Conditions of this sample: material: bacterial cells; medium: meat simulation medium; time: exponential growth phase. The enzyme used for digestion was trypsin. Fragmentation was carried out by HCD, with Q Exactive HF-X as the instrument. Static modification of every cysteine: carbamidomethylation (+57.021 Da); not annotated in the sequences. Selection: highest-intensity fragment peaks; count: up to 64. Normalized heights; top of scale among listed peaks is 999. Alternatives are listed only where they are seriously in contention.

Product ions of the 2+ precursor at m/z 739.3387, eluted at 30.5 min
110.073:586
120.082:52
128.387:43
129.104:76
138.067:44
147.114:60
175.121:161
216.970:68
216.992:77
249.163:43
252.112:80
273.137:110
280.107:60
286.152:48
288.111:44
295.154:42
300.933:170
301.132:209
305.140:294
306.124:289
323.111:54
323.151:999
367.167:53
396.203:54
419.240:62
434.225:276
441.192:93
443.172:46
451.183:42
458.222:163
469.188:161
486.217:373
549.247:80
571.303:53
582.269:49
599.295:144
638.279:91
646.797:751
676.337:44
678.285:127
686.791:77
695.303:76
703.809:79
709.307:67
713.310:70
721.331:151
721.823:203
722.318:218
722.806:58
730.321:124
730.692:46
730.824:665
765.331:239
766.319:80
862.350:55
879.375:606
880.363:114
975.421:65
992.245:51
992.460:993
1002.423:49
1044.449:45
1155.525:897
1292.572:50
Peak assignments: y1 +R = 175.12 | y3 +MQ = 434.23 | y4 +D = 549.25 | y6 +SE = 765.33 | y7 +N = 879.38 | y8 +L = 992.46 | y9 +Y = 1155.53 | y10(2+) +H = 646.80 | b3 +ANH = 323.15 | b4 +Y = 486.22 | b5 +L = 599.30 | b9 = 1044.45 | y2-NH3 = 286.15 | y7-NH3 = 862.35 | y10-NH3(2+) = 638.28 | y11-NH3(2+) = 695.30 | b3-H2O = 305.14 | b3-NH3 = 306.12 | b4-NH3 = 469.19 | b5-NH3 = 582.27 | a3 = 295.15 | a4 = 458.22 | a5 = 571.30 | prec-NH3(2+) = 730.82 | internal NH = 252.11 | internal HY-CO = 273.14 | internal HY = 301.13 | immonium H = 110.07
Best hit: ANHYLNSEDMQR (0.99)
Error: +14.4 ppm
Matched intensity: 75%
Bonds covered: 8 of 11
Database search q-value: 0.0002
Organism: Brochothrix thermosphacta
Precursor neutral mass: 1476.663 Da